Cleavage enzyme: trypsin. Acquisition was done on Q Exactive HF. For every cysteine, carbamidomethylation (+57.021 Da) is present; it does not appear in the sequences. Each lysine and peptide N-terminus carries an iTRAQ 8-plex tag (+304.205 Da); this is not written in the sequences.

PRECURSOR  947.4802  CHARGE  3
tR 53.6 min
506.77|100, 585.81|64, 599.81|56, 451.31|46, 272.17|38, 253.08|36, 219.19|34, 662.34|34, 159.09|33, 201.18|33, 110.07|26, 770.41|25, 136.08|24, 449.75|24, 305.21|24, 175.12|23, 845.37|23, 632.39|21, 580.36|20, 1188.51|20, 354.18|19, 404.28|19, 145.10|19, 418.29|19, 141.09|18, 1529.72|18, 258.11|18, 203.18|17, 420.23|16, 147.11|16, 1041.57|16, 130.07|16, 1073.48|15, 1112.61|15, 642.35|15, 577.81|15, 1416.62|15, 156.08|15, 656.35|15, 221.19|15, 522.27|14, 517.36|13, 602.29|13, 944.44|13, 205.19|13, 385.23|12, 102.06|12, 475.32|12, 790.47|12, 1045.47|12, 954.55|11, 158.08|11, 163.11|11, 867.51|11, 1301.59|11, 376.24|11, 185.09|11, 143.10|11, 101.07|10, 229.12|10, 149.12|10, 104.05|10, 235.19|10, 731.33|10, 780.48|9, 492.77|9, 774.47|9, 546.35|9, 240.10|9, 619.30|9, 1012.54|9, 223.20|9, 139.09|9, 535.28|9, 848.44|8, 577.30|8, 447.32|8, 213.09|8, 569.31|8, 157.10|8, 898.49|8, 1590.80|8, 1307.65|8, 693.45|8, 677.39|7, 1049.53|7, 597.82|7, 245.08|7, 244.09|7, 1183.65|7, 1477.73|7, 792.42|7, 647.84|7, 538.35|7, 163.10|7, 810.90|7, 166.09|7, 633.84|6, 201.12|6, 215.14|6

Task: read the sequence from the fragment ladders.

The neutral mass calculated from the precursor m/z 947.4802 and charge 3+ is 2839.419 Da.

y-ion series, C-terminus onward, starting at 19.018 (water plus a proton):
y1 175.12: +156.10 = R
y2 272.17: +97.05 = P
y 602.29: +330.12 = a gap of unknown composition
y 731.33: +129.04 = E
y 845.37: +114.04 = N
y 944.44: +99.07 = V
y 1073.48: +129.04 = E
y 1188.51: +115.03 = D
y 1301.59: +113.08 = L/I
y 1416.62: +115.03 = D
y 1529.72: +113.10 = L/I
Interval from the last y ion to the full peptide (MH+): 1310.71 = a gap of unknown composition

The b series goes from the N-terminus, and its starting value is a proton (1.007):
b1 404.28: +403.27 = V with the terminal +304.21
b2 517.36: +113.08 = L/I
b3 632.39: +115.03 = D
b5 898.49: +266.10 = a mass that would fit E + H
b6 1012.54: +114.05 = N

b 1012.54 plus y 1529.72 differs from the neutral mass plus two protons by 299.17 = a mass that would fit L/I + W

Putting the steps together: VLD<gap 266.10>N<gap 299.17>LDLDEVNE<gap 330.12>PR. This is not a full sequence. L is written for L/I.

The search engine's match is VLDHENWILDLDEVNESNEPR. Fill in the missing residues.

HE accounts for the 266.10 gap (calc. 266.102).
WI accounts for the 299.17 gap (calc. 299.163).
SNE accounts for the 330.12 gap (calc. 330.118).
Whole peptide: calculated 2839.393 Da, measured 2839.419.

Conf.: fairly high, 90%
Peak labels: immonium E 102.06 | immonium H 110.07 | immonium W 159.09 | y1 175.12 | y2 272.17 | b4^2 385.23 | b1 404.28 | b5^2 449.75 | b6^2 506.77 | b2 517.36 | b7^2 599.81 | y5 602.29 | b3 632.39 | b8-17^2 647.84 | b8^2 656.35 | y6 731.33 | b10^2 770.41 | y7 845.37 | b5 898.49 | y8 944.44 | b6 1012.54 | y9 1073.48 | y10 1188.51 | y11 1301.59 | y12 1416.62 | y13 1529.72